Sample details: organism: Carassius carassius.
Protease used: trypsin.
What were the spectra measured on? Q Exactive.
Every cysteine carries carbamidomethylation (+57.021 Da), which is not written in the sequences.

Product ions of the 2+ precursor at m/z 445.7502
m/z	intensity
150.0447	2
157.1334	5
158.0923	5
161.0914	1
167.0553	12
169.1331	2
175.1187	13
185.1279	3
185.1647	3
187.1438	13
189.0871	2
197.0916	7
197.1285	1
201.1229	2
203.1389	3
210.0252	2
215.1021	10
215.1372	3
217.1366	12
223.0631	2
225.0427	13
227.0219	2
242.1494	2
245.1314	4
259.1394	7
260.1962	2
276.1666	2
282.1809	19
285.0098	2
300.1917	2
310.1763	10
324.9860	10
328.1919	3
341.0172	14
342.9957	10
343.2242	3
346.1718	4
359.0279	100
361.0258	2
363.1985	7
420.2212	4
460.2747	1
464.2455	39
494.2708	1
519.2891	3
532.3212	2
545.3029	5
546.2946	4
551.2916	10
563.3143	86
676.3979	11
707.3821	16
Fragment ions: 158.09 (y1-NH3), 161.09 (int. TS-CO), 175.12 (y1), 187.14 (int. TI-CO), 189.09 (int. TS), 197.09 (b2-H2O), 197.13 (int. TI-H2O), 201.12 (int. VT), 215.10 (b2), 215.14 (int. TI), 259.14 (y2-NH3), 276.17 (y2), 300.19 (a3), 310.18 (b3-H2O), 346.17 (y3-NH3), 363.20 (y3), 464.25 (y4), 545.30 (y5-H2O), 563.31 (y5), 676.40 (y6)
Assignment: (ac)-ATIVTSTR
Est. probability: 0.99
Share of listed intensity explained: 46%
Bond coverage: 6 of 7
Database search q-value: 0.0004
Observed mass: 889.486 Da